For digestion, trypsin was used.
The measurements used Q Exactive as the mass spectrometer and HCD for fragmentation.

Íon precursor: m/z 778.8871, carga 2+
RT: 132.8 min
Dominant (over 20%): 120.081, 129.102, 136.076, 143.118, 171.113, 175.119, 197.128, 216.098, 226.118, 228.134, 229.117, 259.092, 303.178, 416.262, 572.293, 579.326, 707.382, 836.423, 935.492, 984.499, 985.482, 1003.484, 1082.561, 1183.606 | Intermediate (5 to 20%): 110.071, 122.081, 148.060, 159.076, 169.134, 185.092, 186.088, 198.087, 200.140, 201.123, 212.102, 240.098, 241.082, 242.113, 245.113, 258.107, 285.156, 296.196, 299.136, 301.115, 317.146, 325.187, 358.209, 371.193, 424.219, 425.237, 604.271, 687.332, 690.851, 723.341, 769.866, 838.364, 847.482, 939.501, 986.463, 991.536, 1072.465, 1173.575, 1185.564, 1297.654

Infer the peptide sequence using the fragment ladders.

The precursor m/z of 778.8871 at charge 2+ translates to a neutral mass of 1555.760 Da.

y ladder from the C-terminus, baseline water + proton = 19.018:
y1 175.119: +156.101 = R
y2 303.178: +128.059 = Q
y3 416.262: +113.084 = L/I
y4 579.326: +163.064 = Y
y5 707.382: +128.056 = Q
y6 836.423: +129.041 = E
y7 935.492: +99.069 = V
y8 1082.561: +147.069 = F
y9 1183.606: +101.045 = T
y10 1297.654: +114.048 = N
Subtracting the last y ion from MH+: 259.11 = a gap consistent with C(+57.02) + V, or M + Q

These singly charged ions give only part of the sequence: <gap 259.11>NTFVEQYLQR. Each L may be isoleucine.

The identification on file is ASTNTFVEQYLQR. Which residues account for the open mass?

- AST: calculated 259.117, observed 259.11
Calculated mass 1555.763 Da; observed 1555.760 Da.

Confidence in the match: almost certain, 99%
Interpreted peaks: 175.119: y1, 303.178: y2, 416.262: y3, 579.326: y4, 707.382: y5, 836.423: y6, 935.492: y7, 1082.561: y8, 1183.606: y9, 1297.654: y10, 159.076: b2, 690.851: y11-H2O(2+), 242.113: b3-H2O, 604.271: b6-H2O, 198.087: int TN-H2O, 201.123: int VE-CO, 216.098: int TN, 229.117: int VE, 240.098: int EQ-H2O, 258.107: int EQ, 299.136: int TNT-H2O, 317.146: int TNT, 120.081: immonium F, 136.076: immonium Y